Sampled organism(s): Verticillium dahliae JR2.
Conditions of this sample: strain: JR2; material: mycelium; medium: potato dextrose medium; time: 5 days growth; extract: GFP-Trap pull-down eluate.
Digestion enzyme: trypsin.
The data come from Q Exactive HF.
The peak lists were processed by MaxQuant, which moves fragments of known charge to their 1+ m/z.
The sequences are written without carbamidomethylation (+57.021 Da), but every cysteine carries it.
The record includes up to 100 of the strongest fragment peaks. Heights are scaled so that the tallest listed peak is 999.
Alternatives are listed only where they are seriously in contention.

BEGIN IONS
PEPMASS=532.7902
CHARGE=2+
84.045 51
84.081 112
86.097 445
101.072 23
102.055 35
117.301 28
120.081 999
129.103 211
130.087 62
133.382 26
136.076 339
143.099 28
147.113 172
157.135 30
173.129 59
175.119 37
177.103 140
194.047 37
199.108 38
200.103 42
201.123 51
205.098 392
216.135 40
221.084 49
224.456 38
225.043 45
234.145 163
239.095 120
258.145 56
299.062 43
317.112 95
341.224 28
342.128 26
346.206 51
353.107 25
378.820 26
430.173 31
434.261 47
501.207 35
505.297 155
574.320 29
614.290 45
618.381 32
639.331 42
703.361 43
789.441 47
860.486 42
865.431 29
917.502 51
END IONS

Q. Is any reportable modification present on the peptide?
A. Nope.

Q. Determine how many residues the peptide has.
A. 11 amino acid residues.

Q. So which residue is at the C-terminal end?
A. Lysine (K).

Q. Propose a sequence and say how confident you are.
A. {"FGAGNIASLSK": "near certain"}

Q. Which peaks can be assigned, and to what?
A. 84.081: Imm-K-NH3 | 86.097: Imm-L/I | 120.081: Imm-F | 129.103: y1-H2O+ | 130.087: y1-NH3+ | 147.113: y1+ | 173.129: int. SL-CO | 177.103: a2+ | 201.123: int. SL | 205.098: b2+ | 216.135: y2-H2O+ | 234.145: y2+ | 430.173: b5-NH3+ | 434.261: y4+ | 505.297: y5+ | 614.290: b7-NH3+ | 618.381: y6+ | 789.441: y8+ | 860.486: y9+ | 917.502: y10+

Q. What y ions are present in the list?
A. y1, y2, y4, y5, y6, y8, y9 and y10.